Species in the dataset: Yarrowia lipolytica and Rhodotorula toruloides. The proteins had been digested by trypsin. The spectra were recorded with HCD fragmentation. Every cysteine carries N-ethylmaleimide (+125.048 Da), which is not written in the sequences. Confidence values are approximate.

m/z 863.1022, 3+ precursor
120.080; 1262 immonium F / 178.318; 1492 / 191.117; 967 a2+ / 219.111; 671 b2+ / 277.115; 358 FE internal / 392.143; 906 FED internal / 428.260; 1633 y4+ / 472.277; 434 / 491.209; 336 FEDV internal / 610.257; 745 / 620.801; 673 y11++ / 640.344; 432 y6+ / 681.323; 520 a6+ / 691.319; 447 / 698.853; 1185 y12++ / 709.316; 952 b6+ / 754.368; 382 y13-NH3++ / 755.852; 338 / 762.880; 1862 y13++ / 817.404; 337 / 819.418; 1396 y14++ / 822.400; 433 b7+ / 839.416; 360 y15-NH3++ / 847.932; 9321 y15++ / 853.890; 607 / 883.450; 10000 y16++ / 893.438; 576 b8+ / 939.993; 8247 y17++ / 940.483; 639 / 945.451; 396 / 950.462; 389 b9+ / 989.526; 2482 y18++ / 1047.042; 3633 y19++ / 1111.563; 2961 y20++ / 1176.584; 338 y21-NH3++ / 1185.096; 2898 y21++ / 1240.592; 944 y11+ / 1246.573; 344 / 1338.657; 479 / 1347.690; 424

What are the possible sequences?
  AFFEDVIAGIQRPPNEYPDGVPR (99%)

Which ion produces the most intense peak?
The peak at m/z 883.450 is the ion y16++, which here means the last 16 residues (AGIQRPPNEYPDGVPR), charge 2+.

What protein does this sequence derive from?
AAA family ATPase (Rt10032_c01g0256, A0A511K7C8, Rhodotorula toruloides), residues 1002 to 1024; number of other genes with the same peptide: 3.